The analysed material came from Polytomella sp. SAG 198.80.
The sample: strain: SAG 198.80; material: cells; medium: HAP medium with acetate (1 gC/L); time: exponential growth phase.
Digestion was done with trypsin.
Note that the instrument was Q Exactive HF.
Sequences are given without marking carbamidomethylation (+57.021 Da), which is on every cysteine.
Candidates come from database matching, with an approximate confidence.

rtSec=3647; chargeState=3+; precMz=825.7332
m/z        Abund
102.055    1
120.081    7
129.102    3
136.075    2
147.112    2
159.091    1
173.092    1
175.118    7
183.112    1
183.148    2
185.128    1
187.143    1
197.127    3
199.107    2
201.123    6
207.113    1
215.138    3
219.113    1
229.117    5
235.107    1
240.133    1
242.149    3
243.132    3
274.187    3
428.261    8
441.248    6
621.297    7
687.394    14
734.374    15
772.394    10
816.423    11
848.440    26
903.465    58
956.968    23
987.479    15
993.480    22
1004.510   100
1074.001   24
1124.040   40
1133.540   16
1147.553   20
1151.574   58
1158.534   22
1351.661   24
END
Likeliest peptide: KDFTIENFEEAFTSENWIVR (probable)
Explained intensity: 56% | From protein: STT3/PglB/AglB core domain-containing protein (PPAR00522_LOCUS9186, A0A7S0YF07) | Stretches of unproven order: K1-E6, N7-E9, E10-A11, N16-I18
Fragment matches: 102.055: immonium E | 120.081: immonium F | 159.091: immonium W | 175.118: y1+ | 187.143: int. TI-CO | 197.127: int. TI-H2O | 215.138: int. TI | 219.113: int. AF | 243.132: int. IE | 274.187: y2+ | 687.394: y5+ | 734.374: b6+ | 816.423: y6+ | 903.465: y7+ | 987.479: y8-NH3+ | 1004.510: y8+ | 1151.574: y9+ | 1351.661: y11+